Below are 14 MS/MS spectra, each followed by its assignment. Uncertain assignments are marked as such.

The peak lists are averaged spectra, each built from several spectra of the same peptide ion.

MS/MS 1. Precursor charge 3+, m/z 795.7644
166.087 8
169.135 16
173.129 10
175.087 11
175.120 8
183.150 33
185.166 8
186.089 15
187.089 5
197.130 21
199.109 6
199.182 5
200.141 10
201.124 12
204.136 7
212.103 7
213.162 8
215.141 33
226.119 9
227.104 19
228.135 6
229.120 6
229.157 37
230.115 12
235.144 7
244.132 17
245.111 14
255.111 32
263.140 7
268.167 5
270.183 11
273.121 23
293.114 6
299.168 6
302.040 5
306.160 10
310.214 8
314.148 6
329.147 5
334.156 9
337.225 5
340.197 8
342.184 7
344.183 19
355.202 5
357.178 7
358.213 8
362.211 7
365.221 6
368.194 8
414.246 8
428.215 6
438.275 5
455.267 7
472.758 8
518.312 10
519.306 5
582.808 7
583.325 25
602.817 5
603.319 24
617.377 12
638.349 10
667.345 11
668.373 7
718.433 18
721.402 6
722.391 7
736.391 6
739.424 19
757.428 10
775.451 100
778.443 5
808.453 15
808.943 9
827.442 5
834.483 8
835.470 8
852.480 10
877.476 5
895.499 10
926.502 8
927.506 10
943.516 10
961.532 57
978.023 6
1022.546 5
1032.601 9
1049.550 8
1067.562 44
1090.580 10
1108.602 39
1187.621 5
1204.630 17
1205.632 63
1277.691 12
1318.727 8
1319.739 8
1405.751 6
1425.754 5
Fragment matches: 166.09 -> y1; 362.21 -> y3; 518.31 -> y4; 617.38 -> y5; 718.43 -> y6; 775.45 -> y7; 961.53 -> y8; 1108.60 -> y9; 1318.73 -> y11; 270.18 -> b3; 739.42 -> b8; 895.50 -> b10; 1067.56 -> b12; 1277.69 -> b14; 943.52 -> y8-H2O; 472.76 -> y8-NH3++; 1090.58 -> y9-H2O; 721.40 -> b8-H2O; 778.44 -> b9-H2O; 1049.55 -> b12-H2O; 228.14 -> int AGV; 268.17 -> int GPL; 329.15 -> int GVGD; 358.21 -> int PIF; 414.25 -> int GTVR; 438.28 -> int PLAGV; 519.31 -> y4 M+1; 1319.74 -> y11 M+1
Proposed peptide: VGLMGPLAGVGDPIFWGTVRPVF (almost certain)
Molecular formula: C114H173N27O27S

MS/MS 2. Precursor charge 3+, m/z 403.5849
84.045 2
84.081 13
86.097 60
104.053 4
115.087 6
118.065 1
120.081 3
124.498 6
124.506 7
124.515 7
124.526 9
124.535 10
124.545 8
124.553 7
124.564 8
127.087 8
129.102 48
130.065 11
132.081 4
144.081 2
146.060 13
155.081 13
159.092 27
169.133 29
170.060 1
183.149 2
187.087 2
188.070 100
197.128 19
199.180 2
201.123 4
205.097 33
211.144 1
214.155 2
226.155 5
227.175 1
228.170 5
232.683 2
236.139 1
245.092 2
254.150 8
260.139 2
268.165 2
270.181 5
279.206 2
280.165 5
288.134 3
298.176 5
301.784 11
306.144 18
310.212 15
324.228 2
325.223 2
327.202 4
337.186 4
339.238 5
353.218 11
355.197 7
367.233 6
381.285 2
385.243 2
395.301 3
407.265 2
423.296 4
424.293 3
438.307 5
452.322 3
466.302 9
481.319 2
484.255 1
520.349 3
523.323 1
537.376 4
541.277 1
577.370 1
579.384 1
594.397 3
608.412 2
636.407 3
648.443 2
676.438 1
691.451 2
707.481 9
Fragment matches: 205.10 -> y1; 306.14 -> y2; 228.17 -> b2; 325.22 -> b3; 424.29 -> b4; 537.38 -> b5; 707.48 -> b7; 187.09 -> y1-H2O; 288.13 -> y2-H2O; 484.26 -> y4-H2O; 541.28 -> y5-H2O; 211.14 -> b2-NH3; 407.27 -> b4-NH3; 520.35 -> b5-NH3; 254.15 -> int GPV; 268.17 -> int LGP; 280.17 -> int PVT-H2O; 298.18 -> int PVT; 310.21 -> int PVL; 355.20 -> int GPVT; 367.23 -> int LGPV; 423.30 -> int PVLL; 438.31 -> int KPVL; 577.37 -> int PVLLGP; 84.08 -> immonium K-NH3; 86.10 -> immonium L/I; 159.09 -> immonium W
Proposed peptide: VKPVLLGPVTW (almost certain)
Molecular formula: C60H97N13O13

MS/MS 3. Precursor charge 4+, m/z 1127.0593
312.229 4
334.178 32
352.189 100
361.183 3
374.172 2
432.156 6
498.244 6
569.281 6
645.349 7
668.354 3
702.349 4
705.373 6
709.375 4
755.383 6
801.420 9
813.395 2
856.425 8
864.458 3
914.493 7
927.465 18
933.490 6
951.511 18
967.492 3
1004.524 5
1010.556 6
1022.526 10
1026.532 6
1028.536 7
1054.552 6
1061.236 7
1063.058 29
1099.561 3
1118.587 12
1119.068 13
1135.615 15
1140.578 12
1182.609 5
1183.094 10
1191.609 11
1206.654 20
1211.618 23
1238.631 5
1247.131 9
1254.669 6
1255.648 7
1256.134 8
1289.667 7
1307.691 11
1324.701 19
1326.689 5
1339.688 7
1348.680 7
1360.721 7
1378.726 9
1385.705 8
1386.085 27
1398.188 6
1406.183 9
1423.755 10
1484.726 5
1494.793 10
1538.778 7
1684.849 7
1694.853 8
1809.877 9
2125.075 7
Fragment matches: 361.18 -> y3; 498.24 -> y4; 569.28 -> y5; 668.35 -> y6; 755.38 -> y7; 856.43 -> y8; 927.47 -> y9; 1026.53 -> y10; 1140.58 -> y11; 1211.62 -> y12; 1324.70 -> y13; 1423.76 -> y14; 1494.79 -> y15; 2125.08 -> y20; 1063.06 -> y20++; 1191.61 -> y22++; 1255.65 -> y23++; 1348.68 -> y24++; 1406.18 -> y25++; 312.23 -> b3; 864.46 -> b9; 1022.53 -> b11; 1135.62 -> b12; 1206.65 -> b13; 1307.69 -> b14; 1378.73 -> b15; 1538.78 -> b16; 1694.85 -> b18; 1809.88 -> b19; 1054.55 -> y20-NH3++; 1118.59 -> y21-H2O++; 1119.07 -> y21-NH3++; 1182.61 -> y22-H2O++; 1183.09 -> y22-NH3++; 1247.13 -> y23-NH3++; 1339.69 -> y24-H2O++; 933.49 -> b10-H2O; 1004.52 -> b11-H2O; 1289.67 -> b14-H2O; 645.35 -> b14-H2O++; 1360.72 -> b15-H2O; 432.16 -> int C(+57.02)GVD; 702.35 -> int PYEQLA; 1256.13 -> y23++ M+1
Proposed peptide: VLVAADGTHSALATAC(+57.02)GVDWQQEPYEQLAVIANVATSVAHEGR (almost certain)
Molecular formula: C195H306N56O65S

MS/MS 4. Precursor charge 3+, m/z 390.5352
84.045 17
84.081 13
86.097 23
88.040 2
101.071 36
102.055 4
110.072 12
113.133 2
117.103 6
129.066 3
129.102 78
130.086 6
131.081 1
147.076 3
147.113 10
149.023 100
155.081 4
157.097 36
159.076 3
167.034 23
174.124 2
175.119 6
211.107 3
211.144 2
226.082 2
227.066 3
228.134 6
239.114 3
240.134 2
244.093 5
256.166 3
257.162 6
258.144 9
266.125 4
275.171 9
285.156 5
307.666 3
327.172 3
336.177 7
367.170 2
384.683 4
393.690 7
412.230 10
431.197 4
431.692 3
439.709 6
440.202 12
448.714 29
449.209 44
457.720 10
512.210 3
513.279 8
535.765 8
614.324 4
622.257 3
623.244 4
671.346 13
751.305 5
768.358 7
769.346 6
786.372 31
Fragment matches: 147.11 -> y1; 275.17 -> y2; 412.23 -> y3; 513.28 -> y4; 614.32 -> y5; 307.67 -> y5++; 671.35 -> y6; 336.18 -> y6++; 786.37 -> y7; 393.69 -> y7++; 457.72 -> y8++; 535.77 -> y10++; 157.10 -> b2; 256.17 -> b3; 130.09 -> y1-NH3; 257.16 -> y2-H2O; 258.14 -> y2-NH3; 327.17 -> y6-H2O++; 768.36 -> y7-H2O; 769.35 -> y7-NH3; 384.68 -> y7-H2O++; 448.71 -> y8-H2O++; 449.21 -> y8-NH3++; 129.10 -> a2; 131.08 -> int GT-CO; 159.08 -> int GT; 228.13 -> int VQ; 239.11 -> int TH; 244.09 -> int QN(+0.98); 266.13 -> int HQ; 285.16 -> int GVQ; 367.17 -> int THQ; 84.05 -> immonium Q-NH3; 84.08 -> immonium K-NH3; 101.07 -> immonium Q; 110.07 -> immonium H
Proposed peptide: VGVQN(+0.98)GTTHQK (almost certain)
Molecular formula: C48H80N16O18

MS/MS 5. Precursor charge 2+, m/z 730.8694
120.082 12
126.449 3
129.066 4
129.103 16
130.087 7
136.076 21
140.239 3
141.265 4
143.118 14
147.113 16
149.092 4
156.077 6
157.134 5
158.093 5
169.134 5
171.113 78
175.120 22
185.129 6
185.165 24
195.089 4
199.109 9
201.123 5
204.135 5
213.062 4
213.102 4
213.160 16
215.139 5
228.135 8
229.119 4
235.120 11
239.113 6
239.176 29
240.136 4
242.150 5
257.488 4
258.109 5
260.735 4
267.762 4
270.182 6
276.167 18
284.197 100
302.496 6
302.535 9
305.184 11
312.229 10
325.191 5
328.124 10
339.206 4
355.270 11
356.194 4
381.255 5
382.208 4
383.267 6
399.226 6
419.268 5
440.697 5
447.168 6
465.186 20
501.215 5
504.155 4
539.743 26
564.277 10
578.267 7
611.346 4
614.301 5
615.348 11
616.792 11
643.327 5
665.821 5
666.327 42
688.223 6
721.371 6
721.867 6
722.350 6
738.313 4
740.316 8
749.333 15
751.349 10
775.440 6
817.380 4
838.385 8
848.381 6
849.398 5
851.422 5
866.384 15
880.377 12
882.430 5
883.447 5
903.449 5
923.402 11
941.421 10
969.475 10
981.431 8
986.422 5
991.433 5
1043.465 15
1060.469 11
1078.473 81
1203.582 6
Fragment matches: 156.08 -> y1; 213.10 -> y2; 328.12 -> y3; 465.19 -> y4; 578.27 -> y5; 749.33 -> y7; 880.38 -> y8; 440.70 -> y8++; 981.43 -> y9; 1078.47 -> y10; 539.74 -> y10++; 171.11 -> b2; 284.20 -> b3; 383.27 -> b4; 195.09 -> y2-H2O; 447.17 -> y4-H2O; 1060.47 -> y10-H2O; 143.12 -> a2; 355.27 -> a4; 721.87 -> prec-H2O++; 722.35 -> prec-NH3++; 381.26 -> int ALVP; 501.22 -> int PTMGN; 614.30 -> int PTMGNL
Proposed peptide: VALVPTMGNLHDGH (almost certain)
Molecular formula: C63H101N19O19S

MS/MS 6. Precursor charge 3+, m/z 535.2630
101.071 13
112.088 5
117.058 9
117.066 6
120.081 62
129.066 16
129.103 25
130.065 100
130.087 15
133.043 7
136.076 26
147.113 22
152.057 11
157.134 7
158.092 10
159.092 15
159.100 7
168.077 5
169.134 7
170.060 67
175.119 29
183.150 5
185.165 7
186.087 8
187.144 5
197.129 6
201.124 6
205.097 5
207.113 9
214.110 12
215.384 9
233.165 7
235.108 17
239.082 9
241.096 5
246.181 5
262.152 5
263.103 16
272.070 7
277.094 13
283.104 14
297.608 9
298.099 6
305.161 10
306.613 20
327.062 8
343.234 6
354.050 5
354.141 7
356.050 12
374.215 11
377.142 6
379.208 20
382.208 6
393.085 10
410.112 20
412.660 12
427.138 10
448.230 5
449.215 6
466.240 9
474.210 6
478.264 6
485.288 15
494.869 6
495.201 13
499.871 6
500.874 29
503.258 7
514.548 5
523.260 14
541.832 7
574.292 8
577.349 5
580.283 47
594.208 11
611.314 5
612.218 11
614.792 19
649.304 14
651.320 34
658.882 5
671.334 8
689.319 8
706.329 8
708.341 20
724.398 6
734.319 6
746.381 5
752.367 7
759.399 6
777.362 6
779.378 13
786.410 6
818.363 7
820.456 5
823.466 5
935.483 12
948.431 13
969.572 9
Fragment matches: 175.12 -> y1; 374.22 -> y4; 503.26 -> y5; 574.29 -> y6; 689.32 -> y7; 818.36 -> y8; 786.41 -> b8; 158.09 -> y1-NH3; 129.10 -> a2; 112.09 -> immonium R-NH3; 133.04 -> immonium C(cam)
Proposed peptide: VGGLSVLC(+57.02)EDAEAAGR (highly likely)
Molecular formula: C65H110N20O25S

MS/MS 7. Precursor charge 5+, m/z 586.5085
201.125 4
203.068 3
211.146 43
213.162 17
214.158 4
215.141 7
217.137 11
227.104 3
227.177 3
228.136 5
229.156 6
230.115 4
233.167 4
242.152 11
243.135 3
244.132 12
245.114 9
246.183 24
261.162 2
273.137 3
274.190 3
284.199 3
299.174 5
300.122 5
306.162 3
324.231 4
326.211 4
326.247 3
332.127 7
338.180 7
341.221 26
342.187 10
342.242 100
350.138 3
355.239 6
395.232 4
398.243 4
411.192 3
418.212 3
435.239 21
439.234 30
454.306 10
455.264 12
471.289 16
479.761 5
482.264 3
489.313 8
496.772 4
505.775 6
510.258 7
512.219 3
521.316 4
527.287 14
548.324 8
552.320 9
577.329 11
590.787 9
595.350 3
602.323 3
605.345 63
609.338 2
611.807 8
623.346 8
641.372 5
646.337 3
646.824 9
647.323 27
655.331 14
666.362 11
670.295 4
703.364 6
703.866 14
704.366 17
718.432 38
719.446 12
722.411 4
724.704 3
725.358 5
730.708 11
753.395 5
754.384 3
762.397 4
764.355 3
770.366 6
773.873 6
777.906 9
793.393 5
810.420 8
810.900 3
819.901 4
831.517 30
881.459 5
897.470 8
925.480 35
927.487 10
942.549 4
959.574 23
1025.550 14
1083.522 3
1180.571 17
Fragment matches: 439.23 -> y3; 552.32 -> y4; 666.36 -> y5; 753.40 -> y6; 810.42 -> y7; 881.46 -> y8; 1083.52 -> y10; 1180.57 -> y11; 590.79 -> y11++; 647.32 -> y12++; 730.71 -> y21+++; 213.16 -> b2; 527.29 -> b5; 793.39 -> y7-NH3; 510.26 -> b5-NH3; 623.35 -> b6-NH3; 722.41 -> b7-NH3
Proposed peptide: VLENALVPPMGESAVKLPSDAGSNITYR (highly likely)
Molecular formula: C128H210N34O42S

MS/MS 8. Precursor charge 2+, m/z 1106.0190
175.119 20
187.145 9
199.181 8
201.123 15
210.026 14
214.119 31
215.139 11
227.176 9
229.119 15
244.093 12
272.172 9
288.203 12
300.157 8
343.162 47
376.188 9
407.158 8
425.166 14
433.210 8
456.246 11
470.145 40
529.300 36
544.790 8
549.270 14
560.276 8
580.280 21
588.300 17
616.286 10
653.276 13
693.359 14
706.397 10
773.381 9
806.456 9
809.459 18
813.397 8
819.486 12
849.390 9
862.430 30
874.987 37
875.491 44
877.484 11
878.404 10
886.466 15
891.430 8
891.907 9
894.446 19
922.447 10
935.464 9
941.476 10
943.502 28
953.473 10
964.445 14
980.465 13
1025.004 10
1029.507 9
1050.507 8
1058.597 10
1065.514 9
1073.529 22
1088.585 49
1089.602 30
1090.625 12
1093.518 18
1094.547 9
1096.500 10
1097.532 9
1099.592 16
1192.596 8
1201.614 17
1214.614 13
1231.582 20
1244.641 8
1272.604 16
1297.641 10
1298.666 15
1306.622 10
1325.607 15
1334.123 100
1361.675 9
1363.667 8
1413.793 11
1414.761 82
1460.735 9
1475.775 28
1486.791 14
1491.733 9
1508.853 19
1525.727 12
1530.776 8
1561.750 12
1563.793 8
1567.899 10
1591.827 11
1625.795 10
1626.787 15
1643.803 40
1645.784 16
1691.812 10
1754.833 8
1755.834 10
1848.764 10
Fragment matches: 580.28 -> y5; 693.36 -> y6; 806.46 -> y7; 943.50 -> y8; 1099.59 -> y10; 1214.61 -> y11; 1361.68 -> y12; 1625.80 -> y14; 813.40 -> y14++; 1754.83 -> y15; 201.12 -> y2-NH3; 1460.74 -> y13-CH4SO; 1097.53 -> prec-NH3++; 1626.79 -> y14 M+1; 1755.83 -> y15 M+1
Proposed peptide: VN(+0.98)EIETYM(+15.99)DGVHLIC(+57.02)TTAK (highly likely)
Molecular formula: C94H151N23O34S2

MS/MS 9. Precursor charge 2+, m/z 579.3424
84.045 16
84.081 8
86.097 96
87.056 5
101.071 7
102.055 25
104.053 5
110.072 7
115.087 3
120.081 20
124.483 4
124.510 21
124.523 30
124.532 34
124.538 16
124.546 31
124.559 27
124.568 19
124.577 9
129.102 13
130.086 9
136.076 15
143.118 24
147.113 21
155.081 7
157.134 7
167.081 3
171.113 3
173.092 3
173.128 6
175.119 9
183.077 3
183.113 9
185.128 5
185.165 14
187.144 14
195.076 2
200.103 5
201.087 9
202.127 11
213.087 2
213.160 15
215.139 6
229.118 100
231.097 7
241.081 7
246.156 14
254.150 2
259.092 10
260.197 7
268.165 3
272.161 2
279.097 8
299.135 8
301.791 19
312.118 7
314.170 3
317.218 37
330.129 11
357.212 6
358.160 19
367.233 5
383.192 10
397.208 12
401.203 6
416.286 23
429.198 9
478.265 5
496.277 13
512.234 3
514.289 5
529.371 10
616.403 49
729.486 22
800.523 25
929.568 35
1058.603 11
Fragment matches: 147.11 -> y1; 260.20 -> y2; 317.22 -> y3; 416.29 -> y4; 529.37 -> y5; 616.40 -> y6; 729.49 -> y7; 800.52 -> y8; 929.57 -> y9; 1058.60 -> y10; 229.12 -> b2; 358.16 -> b3; 429.20 -> b4; 129.10 -> y1-H2O; 130.09 -> y1-NH3; 401.20 -> a4; 143.12 -> int GL-CO; 157.13 -> int AI-CO; 171.11 -> int GL; 173.09 -> int EA-CO; 183.08 -> int EA-H2O; 185.13 -> int AI; 185.17 -> int LV-CO; 201.09 -> int EA; 213.16 -> int LV; 231.10 -> int EE-CO; 241.08 -> int EE-H2O; 254.15 -> int AIS-H2O; 259.09 -> int EE; 272.16 -> int AIS; 312.12 -> int EEA-H2O; 314.17 -> int EAI; 330.13 -> int EEA; 357.21 -> int SLVG; 84.05 -> immonium E-H2O; 84.08 -> immonium K-NH3; 86.10 -> immonium L/I; 102.06 -> immonium E
Proposed peptide: VEEAISLVGLK (almost certain)
Molecular formula: C52H92N12O17

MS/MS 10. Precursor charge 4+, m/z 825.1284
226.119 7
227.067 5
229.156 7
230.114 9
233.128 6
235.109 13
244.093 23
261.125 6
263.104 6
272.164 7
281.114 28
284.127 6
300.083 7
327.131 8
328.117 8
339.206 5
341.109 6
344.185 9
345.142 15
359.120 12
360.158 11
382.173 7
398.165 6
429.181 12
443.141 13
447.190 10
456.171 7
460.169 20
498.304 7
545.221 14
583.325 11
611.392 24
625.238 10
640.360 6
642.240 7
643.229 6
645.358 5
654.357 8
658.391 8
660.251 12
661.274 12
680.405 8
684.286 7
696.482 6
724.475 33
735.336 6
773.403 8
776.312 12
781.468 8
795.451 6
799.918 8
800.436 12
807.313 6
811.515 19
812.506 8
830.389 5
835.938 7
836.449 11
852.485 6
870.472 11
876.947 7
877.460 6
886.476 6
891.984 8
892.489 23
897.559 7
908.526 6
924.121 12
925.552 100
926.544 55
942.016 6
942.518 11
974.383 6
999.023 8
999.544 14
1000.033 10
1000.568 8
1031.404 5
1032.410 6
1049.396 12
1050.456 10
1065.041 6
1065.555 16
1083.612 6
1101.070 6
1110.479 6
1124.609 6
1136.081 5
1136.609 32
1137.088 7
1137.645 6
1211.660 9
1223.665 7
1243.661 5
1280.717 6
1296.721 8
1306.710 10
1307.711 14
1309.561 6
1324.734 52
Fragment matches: 281.11 -> y2; 498.30 -> b4; 611.39 -> b5; 724.48 -> b6; 811.52 -> b7; 925.55 -> b8; 1223.67 -> b11; 1324.73 -> b12; 263.10 -> y2-H2O; 908.53 -> b8-NH3; 1306.71 -> b12-H2O; 1307.71 -> b12-NH3; 654.36 -> b12-NH3++; 876.95 -> b16-H2O++; 877.46 -> b16-NH3++; 696.48 -> a6; 897.56 -> a8; 1296.72 -> a12; 360.16 -> int PDF; 447.19 -> int PDFS; 812.51 -> b7 M+1; 926.54 -> b8 M+1
Proposed peptide: VRELLLSNPNSTPDFSVDDSEGVAETN(+0.98)EDF (more likely than not); alternatively VRELLLSNPN(+0.98)STPDFSVDDSEGVAETNEDF (less likely); alternatively VRELLLSN(+0.98)PNSTPDFSVDDSEGVAETNEDF (less likely)
The peaks do not settle the modification site.

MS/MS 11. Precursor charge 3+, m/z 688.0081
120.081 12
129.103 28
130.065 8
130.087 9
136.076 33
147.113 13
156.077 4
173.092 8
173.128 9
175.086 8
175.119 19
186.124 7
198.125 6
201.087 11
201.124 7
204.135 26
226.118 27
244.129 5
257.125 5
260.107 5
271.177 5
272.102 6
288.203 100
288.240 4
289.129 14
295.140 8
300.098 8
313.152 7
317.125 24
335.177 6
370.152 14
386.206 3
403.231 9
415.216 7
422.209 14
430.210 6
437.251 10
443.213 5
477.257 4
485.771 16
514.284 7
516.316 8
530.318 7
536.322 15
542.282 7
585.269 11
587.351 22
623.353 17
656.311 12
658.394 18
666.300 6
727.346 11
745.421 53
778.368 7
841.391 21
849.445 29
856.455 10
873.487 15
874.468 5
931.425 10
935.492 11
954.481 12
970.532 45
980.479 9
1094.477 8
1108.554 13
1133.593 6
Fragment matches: 147.11 -> y1; 204.14 -> y2; 335.18 -> y3; 422.21 -> y4; 585.27 -> y5; 656.31 -> y6; 727.35 -> y7; 841.39 -> y8; 954.48 -> y9; 201.12 -> b2; 437.25 -> b4; 536.32 -> b5; 623.35 -> b6; 849.45 -> b8; 980.48 -> b9; 1108.55 -> b10; 129.10 -> y1-H2O; 130.09 -> y1-NH3; 186.12 -> y2-H2O; 173.13 -> a2; 257.13 -> int NAA; 136.08 -> immonium Y
Proposed peptide: TVVHVSPEMQINAAYSMGK (almost certain)
Molecular formula: C89H144N24O28S2

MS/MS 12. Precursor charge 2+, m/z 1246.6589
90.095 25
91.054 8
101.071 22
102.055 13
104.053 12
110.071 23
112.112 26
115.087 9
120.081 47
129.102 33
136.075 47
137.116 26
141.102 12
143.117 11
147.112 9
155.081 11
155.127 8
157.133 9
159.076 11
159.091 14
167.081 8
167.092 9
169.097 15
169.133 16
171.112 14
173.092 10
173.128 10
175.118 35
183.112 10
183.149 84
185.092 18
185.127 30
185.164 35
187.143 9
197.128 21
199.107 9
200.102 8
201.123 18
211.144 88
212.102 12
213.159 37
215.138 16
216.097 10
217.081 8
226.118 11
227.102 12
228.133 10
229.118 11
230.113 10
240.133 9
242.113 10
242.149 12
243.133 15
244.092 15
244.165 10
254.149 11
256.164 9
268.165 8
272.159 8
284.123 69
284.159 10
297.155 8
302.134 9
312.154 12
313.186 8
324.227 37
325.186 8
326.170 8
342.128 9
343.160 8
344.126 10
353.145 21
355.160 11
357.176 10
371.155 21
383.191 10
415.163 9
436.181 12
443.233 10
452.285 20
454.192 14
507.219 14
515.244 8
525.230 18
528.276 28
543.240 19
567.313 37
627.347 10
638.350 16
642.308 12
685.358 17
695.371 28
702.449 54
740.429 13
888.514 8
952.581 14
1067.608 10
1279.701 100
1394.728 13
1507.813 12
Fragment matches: 175.12 -> y1; 702.45 -> y6; 888.51 -> y8; 1279.70 -> y11; 1394.73 -> y12; 1507.81 -> y13; 213.16 -> b2; 185.16 -> a2; 104.05 -> immonium M; 120.08 -> immonium F
Proposed peptide: VLMPDASTAVIDPFFADSTLIIR (highly likely)
Molecular formula: C114H182N26O34S

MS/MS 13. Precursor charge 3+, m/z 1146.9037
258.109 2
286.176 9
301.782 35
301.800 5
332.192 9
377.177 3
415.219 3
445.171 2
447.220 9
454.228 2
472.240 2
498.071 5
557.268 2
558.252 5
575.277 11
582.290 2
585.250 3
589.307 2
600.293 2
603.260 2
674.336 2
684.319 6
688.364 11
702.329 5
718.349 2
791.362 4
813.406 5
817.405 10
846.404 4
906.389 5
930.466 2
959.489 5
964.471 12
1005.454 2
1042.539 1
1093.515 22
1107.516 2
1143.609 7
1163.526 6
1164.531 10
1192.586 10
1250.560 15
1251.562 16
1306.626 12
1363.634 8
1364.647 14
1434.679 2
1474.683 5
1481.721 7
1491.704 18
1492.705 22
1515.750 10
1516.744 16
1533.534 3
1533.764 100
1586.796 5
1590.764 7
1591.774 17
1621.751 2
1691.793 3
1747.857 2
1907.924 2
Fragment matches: 332.19 -> y3; 447.22 -> y4; 575.28 -> y5; 688.36 -> y6; 817.41 -> y7; 964.47 -> y8; 1093.52 -> y9; 1192.59 -> y10; 1306.63 -> y11; 1434.68 -> y12; 1491.70 -> y13; 1691.79 -> y15; 846.40 -> y15++; 557.27 -> y5-H2O; 558.25 -> y5-NH3; 1474.68 -> y13-NH3; 1516.74 -> b14-NH3; 258.11 -> int AEG; 286.18 -> int TLA; 415.22 -> int TLAE; 1492.71 -> y13 M+1
Proposed peptide: VFVHFSAIQGN(+0.98)GFKTLAEGQNVEFEIQDGQK (highly likely)
Molecular formula: C155H232N40O49

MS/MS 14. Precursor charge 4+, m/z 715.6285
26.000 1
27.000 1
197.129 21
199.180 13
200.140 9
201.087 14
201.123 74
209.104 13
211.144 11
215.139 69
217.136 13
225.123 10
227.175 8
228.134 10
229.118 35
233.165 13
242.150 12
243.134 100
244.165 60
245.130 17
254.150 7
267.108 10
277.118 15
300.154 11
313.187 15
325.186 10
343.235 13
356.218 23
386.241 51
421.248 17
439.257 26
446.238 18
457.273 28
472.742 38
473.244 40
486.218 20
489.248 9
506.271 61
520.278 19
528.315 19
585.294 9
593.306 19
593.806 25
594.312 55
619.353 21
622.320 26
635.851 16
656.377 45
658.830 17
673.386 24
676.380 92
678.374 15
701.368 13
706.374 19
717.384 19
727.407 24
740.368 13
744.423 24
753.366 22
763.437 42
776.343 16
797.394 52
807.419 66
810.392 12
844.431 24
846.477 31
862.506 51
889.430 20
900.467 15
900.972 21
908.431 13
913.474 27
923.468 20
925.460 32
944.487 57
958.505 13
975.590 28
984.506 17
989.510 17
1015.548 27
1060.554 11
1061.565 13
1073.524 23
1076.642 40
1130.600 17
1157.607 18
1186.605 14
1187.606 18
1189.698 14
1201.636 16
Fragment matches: 386.24 -> y4; 457.27 -> y5; 528.32 -> y6; 656.38 -> y8; 727.41 -> y9; 913.47 -> y11; 984.51 -> y12; 313.19 -> b3; 900.47 -> b9; 1157.61 -> b12; 635.85 -> b13++; 701.37 -> b14++; 200.14 -> y2-H2O; 201.12 -> y2-NH3
Proposed peptide: VNVGDKVSTGSLIMVFEVAGEAGAAAPAAK (highly likely)
Molecular formula: C125H207N33O41S

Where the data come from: Organism(s): Escherichia coli. The method of fragmentation was HCD.